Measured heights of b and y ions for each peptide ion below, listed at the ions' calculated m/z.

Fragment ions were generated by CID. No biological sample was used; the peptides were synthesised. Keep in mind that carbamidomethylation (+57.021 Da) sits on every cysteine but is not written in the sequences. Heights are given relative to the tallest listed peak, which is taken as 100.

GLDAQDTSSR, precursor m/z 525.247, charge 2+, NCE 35
| 565.258 | 100 | y5,
| 693.316 | 99 | y6,
| 879.380 | 97 | y8,
| 764.353 | 54 | y7,
| 440.194 | 47 | y8^2+,
| 485.235 | 43 | b5,
| 450.231 | 40 | y4,
| 286.140 | 38 | b3,
| 357.177 | 35 | b4,
| 349.183 | 34 | y3,
| 600.262 | 24 | b6,
| 701.310 | 21 | b7,
| 171.113 | 16 | b2,
| 262.151 | 13 | y2,
| 788.342 | 10 | b8,
| 347.162 | 7 | y6^2+,
| 175.119 | 4 | y1,
| 875.374 | 4 | b9,
| 382.680 | 3 | y7^2+,
| 496.736 | 3 | y9^2+

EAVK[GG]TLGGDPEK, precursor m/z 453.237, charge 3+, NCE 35
| 602.278 | 100 | y6,
| 545.257 | 12 | y5,
| 358.185 | 7 | y7^2+,
| 301.643 | 6 | y6^2+,
| 373.208 | 5 | y3,
| 378.716 | 4 | b6^2+,
| 408.709 | 4 | y8^2+,
| 529.777 | 4 | y9^2+,
| 579.312 | 3 | y10^2+,
| 715.362 | 3 | y7,
| 435.738 | 2 | b8^2+,
| 488.235 | 2 | y4,
| 493.251 | 1 | b9^2+

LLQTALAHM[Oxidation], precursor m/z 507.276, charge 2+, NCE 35
| 394.192 | 100 | y7^2+,
| 487.233 | 88 | y4,
| 659.318 | 84 | y6,
| 787.377 | 83 | y7,
| 374.149 | 61 | y3,
| 227.175 | 39 | b2,
| 558.270 | 34 | y5,
| 527.319 | 31 | b5,
| 355.234 | 30 | b3,
| 303.112 | 29 | y2,
| 640.403 | 28 | b6,
| 848.499 | 23 | b8,
| 166.053 | 20 | y1,
| 456.282 | 20 | b4,
| 450.734 | 14 | y8^2+,
| 711.440 | 14 | b7,
| 424.753 | 8 | b8^2+,
| 279.639 | 5 | y5^2+,
| 900.461 | 3 | y8,
| 244.120 | 2 | y4^2+,
| 330.163 | 2 | y6^2+